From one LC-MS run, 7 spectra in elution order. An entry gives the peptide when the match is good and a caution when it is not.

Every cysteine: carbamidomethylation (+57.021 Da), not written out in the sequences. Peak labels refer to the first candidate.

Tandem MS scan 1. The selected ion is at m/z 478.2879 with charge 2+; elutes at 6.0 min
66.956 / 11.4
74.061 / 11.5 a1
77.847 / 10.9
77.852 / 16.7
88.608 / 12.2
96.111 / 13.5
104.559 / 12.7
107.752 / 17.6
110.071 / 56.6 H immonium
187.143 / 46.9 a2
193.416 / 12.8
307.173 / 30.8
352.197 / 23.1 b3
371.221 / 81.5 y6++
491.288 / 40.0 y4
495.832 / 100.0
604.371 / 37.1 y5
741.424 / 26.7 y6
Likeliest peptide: TLHISTRK (90%)
Mass error: +0.2 ppm
Bonds covered: 3 of 7

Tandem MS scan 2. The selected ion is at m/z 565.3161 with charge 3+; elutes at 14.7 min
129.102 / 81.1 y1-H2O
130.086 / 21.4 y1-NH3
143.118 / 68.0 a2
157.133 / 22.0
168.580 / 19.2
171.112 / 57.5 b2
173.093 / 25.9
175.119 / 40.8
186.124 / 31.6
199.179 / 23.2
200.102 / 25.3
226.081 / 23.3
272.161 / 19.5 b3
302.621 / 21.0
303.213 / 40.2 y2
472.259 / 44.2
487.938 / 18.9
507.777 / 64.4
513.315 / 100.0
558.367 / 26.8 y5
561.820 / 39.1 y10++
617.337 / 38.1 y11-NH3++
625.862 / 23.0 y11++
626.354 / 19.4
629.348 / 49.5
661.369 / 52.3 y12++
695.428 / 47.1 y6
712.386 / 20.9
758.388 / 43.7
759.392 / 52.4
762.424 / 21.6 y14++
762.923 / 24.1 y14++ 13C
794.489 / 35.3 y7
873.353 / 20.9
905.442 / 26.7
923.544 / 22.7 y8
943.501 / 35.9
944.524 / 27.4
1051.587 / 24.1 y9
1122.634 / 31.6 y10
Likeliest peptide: VATTAQAQEVHAAIRK (99%)
Mass error: -0.4 ppm
Bonds covered: 11 of 15

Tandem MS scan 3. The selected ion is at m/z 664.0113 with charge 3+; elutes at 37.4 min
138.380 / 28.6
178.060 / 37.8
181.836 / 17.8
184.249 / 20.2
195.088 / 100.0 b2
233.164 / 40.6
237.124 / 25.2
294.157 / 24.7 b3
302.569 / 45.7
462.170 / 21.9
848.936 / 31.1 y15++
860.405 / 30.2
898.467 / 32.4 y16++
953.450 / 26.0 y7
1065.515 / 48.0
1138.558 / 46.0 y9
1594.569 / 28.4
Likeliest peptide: GHVTAATTLGKDICYNLR (60%)

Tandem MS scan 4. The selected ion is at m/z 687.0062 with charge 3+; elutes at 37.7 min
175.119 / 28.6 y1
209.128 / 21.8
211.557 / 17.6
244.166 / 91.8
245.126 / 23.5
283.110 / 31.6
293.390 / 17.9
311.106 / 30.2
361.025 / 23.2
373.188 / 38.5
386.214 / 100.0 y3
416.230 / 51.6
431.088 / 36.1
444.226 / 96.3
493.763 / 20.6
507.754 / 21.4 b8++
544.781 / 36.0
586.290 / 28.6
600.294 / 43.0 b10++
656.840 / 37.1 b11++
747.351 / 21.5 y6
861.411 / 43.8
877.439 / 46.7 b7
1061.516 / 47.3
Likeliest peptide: SDLYRLEHGQLVM[Oxidation]DPNR (90%)
Mass error: +0.7 ppm
Bonds covered: 6 of 16

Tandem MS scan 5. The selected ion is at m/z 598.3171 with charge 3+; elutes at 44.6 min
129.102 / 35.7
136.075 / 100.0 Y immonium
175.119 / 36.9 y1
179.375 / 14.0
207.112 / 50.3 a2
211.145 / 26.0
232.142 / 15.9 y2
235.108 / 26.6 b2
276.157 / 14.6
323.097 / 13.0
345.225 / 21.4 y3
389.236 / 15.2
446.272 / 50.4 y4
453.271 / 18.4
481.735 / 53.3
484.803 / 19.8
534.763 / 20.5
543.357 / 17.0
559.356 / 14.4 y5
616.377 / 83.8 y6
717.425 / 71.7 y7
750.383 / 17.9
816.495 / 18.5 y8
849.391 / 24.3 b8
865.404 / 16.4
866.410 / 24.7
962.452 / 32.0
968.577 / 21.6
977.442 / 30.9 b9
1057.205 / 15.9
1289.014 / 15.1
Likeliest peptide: YASVHYGAQVTGITLGR (99%)
Mass error: +1.5 ppm
Bonds covered: 10 of 16

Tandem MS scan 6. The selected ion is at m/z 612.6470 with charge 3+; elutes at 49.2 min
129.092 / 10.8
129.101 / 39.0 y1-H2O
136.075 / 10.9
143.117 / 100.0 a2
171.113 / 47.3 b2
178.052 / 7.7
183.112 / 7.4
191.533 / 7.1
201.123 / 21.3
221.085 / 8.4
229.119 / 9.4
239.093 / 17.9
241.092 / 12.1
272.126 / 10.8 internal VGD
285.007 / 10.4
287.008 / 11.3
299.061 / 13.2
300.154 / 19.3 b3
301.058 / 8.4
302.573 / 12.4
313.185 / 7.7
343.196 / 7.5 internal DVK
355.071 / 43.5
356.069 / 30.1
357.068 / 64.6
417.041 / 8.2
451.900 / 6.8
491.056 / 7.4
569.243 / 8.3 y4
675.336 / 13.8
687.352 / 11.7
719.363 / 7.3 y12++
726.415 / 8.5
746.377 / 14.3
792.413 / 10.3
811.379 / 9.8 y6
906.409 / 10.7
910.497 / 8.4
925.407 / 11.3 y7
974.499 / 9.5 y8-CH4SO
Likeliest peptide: GIEVGDVKLNLEQM[Oxidation]M[Oxidation]K (90%)
Mass error: +1.3 ppm
Bonds covered: 6 of 15

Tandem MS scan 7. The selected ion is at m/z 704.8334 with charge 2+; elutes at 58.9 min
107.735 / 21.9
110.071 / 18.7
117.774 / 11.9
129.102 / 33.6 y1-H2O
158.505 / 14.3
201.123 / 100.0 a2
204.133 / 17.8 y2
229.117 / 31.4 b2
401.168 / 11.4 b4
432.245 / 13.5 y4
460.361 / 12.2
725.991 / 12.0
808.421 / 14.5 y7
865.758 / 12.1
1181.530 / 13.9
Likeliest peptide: DLGDAETFQLDGK (90%)
Mass error: +0.3 ppm
Bonds covered: 5 of 12

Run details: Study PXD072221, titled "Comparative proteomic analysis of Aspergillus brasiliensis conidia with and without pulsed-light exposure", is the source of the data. Origin (species): Aspergillus brasiliensis CBS 101740. Conditions of this sample: strain: CBS 101740; material: conidia; treatment: pulsed light; dose: 1.24 J/cm2. Digestion enzyme: trypsin. The experiment used Q Exactive HF as its mass spectrometer.